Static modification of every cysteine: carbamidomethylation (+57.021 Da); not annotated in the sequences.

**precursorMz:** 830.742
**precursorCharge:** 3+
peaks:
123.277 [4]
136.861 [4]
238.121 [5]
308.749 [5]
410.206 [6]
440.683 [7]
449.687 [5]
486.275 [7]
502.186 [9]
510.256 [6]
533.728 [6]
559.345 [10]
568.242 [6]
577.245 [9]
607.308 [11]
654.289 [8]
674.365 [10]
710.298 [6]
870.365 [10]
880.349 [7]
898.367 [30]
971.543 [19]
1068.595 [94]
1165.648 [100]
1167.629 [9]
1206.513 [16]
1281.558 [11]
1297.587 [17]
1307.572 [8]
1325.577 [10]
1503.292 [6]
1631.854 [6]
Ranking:
#1 RDDDHASTPASATPPPSIN(+0.98)ALVEK | 0.90
Mods: deamidation on N19
Elemental formula: C105H168N30O40
Monoisotopic mass: 2489.2034 Da
Source protein: Coronin (LOC113494470, A0A7E5VK19)
Position in protein: 501-524
Residues the ladder does not order: R1-D4, H5-T8, P9-A10, A12-T13, P16-I18, A20-K24
Peak annotations: 440.683: b8-H2O++; 449.687: b8++; 486.275: y9++; 502.186: b4+; 510.256: internal-PPSIN(+0.98); 533.728: b10++; 559.345: y5+; 568.242: b11-H2O++; 577.245: b11++; 607.308: internal-PPPSIN(+0.98); 654.289: b13-H2O++; 674.365: y6+; 880.349: b8-H2O+; 898.367: b8+; 971.543: y9+; 1068.595: y10+; 1165.648: y11+; 1206.513: b12-H2O+; 1297.587: a13+; 1307.572: b13-H2O+; 1325.577: b13+

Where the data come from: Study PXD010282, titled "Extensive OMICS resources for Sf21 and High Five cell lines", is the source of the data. Species listed for the study: Spodoptera frugiperda and Trichoplusia ni. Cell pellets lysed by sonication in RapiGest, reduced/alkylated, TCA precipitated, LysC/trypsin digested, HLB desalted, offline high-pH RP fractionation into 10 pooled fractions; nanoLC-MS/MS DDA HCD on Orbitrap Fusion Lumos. Conditions of this sample: strain: High Five; material: cells; extract: tryptic peptides, high pH reversed-phase prefractionated; method: MaxQuant Andromeda peak list, HCD FTMS. Digestion was done with trypsin. Where isotope peaks gave a fragment's charge, it was converted to its singly charged m/z.